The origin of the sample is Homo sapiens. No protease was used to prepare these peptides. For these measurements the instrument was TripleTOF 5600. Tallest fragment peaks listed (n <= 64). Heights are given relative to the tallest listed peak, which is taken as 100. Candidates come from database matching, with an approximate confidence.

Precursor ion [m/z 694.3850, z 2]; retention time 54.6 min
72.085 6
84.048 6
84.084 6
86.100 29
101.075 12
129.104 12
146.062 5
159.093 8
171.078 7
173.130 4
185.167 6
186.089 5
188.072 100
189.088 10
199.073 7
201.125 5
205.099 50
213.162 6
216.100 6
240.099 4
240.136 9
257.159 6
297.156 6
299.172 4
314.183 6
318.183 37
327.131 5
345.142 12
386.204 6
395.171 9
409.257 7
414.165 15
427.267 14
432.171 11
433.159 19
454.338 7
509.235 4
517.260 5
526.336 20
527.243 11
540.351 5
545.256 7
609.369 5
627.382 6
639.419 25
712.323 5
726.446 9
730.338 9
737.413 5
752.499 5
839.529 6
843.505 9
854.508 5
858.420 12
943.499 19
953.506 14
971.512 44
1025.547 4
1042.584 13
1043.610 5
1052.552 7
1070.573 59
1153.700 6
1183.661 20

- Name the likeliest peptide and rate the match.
  SEQSLGQKLVIW
Match confidence: high, 99%

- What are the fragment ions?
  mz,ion
159.093,imm(W)
189.088,a(2)
199.073,b(2)-H2O
205.099,y(1)
257.159,int. QK
299.172,int. LGQ
314.183,int. GQK
318.183,y(2)
327.131,b(3)-H2O
345.142,b(3)
386.204,int. QSLG
414.165,b(4)-H2O
427.267,int. LGQK
432.171,b(4)
454.338,int. KLVI
517.260,a(5)
527.243,b(5)-H2O
545.256,b(5)
712.323,b(7)-H2O
730.338,b(7)
843.505,y(7)
858.420,b(8)
953.506,b(9)-H2O
971.512,b(9)
1042.584,a(10)
1043.610,y(9)
1070.573,b(10)
1183.661,b(11)